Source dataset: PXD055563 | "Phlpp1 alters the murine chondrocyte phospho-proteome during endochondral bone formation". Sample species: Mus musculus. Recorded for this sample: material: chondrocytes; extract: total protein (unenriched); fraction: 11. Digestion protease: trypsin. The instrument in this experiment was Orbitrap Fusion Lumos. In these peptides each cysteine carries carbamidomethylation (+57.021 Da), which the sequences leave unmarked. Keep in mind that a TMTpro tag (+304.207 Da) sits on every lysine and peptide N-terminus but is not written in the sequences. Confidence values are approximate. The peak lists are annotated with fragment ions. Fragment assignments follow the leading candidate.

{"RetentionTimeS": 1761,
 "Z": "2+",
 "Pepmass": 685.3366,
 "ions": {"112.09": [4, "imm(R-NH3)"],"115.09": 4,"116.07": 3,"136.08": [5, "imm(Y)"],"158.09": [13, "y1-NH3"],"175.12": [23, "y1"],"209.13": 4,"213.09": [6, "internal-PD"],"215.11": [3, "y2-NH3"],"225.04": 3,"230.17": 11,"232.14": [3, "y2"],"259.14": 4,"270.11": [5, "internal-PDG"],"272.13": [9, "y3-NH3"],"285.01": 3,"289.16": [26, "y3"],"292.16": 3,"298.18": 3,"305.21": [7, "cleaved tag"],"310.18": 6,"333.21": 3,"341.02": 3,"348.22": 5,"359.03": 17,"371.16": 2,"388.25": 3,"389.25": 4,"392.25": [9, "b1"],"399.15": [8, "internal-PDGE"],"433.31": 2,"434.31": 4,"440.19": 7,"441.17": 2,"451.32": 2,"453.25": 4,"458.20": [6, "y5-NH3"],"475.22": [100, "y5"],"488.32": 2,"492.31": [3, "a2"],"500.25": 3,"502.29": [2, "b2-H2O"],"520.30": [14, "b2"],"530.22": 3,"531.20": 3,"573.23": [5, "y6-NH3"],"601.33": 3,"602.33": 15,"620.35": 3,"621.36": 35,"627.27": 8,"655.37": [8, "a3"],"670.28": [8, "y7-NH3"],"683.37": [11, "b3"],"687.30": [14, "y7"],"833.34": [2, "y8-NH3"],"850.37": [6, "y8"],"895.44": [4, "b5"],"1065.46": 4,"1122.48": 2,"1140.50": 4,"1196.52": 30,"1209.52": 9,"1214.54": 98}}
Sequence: SQYPDGEGGR
How sure: 99%
Other contenders: none in contention
Molecular formula: C51[13C]7H89N15[15N]2O21
Calculated mass: 1368.6594 Da
Matched intensity: 48%
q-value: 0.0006
From protein: Collagen alpha-1(XII) chain (Col12a1, Q60847)
Residues: 1827-1836
Order not fixed by the main ion series: P4-D5, G6-E7